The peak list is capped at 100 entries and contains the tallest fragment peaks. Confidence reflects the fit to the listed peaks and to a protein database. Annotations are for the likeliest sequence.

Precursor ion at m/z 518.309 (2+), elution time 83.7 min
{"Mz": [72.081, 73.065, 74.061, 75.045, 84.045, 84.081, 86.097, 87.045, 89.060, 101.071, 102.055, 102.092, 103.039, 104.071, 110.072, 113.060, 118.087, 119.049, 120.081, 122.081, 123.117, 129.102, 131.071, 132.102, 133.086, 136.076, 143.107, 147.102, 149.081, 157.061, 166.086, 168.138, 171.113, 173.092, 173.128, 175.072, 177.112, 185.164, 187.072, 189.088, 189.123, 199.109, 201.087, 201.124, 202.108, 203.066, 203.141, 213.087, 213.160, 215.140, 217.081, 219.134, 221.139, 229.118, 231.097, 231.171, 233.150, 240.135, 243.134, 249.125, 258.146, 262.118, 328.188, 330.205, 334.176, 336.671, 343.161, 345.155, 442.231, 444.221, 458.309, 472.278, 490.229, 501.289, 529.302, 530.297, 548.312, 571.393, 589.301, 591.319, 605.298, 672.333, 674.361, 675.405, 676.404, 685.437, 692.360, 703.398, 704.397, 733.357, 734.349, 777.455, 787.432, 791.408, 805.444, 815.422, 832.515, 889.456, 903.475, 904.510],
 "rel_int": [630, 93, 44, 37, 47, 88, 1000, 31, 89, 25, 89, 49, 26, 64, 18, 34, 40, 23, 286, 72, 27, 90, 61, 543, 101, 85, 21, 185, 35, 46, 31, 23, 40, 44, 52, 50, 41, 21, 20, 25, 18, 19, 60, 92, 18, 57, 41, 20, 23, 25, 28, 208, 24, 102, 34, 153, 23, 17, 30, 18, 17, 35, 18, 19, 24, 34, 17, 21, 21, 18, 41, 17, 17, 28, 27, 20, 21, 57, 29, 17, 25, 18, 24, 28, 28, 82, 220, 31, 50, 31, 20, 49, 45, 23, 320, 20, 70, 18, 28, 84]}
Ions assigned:
ion	m/z
y1	132.102
y2	231.171
b2	258.146
b4	472.278
b5	529.302
b6	692.360
b7	805.444
b8	904.510
y2-H2O	213.160
b2-H2O	240.135
b6-H2O	674.361
b7-H2O	787.432
a7	777.455
internal IG	171.113
internal ET-H2O	213.087
internal TI	215.140
internal ET	231.097
internal IGY	334.176
V immonium	72.081
T immonium	74.061
E-H2O immonium	84.045
K-NH3 immonium	84.081
L/I immonium	86.097
E immonium	102.055
Y immonium	136.076
Suggested sequence: KETIGYIVL
Certainty: 0.99
Matched intensity: 52%
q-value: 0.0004
Source protein: Centrosomal protein of 120 kDa (CEP120, Q8N960)
Position in protein: 89-97
Species: Homo sapiens
Residues the ladder does not order: K1-E2, T3-I4

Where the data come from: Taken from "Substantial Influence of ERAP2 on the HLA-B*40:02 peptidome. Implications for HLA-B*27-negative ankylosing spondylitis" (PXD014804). Sample from Homo sapiens. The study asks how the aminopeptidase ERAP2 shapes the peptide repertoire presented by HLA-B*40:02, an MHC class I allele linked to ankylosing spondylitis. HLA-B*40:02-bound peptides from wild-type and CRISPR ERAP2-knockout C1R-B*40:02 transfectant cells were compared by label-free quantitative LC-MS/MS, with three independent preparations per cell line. Experimental condition: strain: HMy2.C1R transfected with HLA-B*40:02; material: B lymphoblastoid cells; extract: HLA class I-bound peptides (W6/32 immunoaffinity, acid elution). The peptides went into the measurement without being digested by a protease. Note that the data were acquired on Q Exactive with HCD fragmentation.